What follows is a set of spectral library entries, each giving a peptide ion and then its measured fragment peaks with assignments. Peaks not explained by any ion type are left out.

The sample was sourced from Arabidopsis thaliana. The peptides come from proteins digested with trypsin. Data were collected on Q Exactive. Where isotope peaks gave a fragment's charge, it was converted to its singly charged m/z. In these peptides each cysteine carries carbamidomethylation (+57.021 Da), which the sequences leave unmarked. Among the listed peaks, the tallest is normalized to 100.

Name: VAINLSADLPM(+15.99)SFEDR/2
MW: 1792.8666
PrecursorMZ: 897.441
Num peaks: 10
171.112 46 b2
175.118 71 y1
299.171 41 int(AIN)
398.240 31 b4
833.374 64 y7-CH4SO
1010.460 34 y8
1125.488 29 y9
1196.505 39 y10
1283.549 100 y11
1510.676 24 y13
Match confidence: very strong, 99%

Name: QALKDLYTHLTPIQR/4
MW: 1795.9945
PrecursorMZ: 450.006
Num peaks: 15
136.075 33 imm Y
175.119 19 y1
182.091 7 b2-H2O
239.113 16 int(TH)
257.160 19 y4²⁺
303.176 49 y2
402.174 6 int(YTH)
416.261 7 y3
513.317 100 y4
526.780 15 b9-H2O²⁺
527.273 19 b9-NH3²⁺
539.279 14 b5-NH3
614.359 40 y5
678.862 11 y11²⁺
727.443 15 y6
Match confidence: very strong, 99%

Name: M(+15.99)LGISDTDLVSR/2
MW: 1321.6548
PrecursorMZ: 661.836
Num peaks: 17
173.128 38 int(IS-CO)
175.118 12 y1
197.128 6 b2-CH4SO
201.123 28 int(IS)
233.131 83 a2
254.149 8 b3-CH4SO
261.126 61 b2
318.148 39 b3
403.239 13 a4
431.234 7 b4
474.301 17 y4
690.379 25 y6
805.406 19 y7
892.435 93 y8
1005.518 21 y9
1062.540 100 y10
1175.618 7 y11
Match confidence: very strong, 99%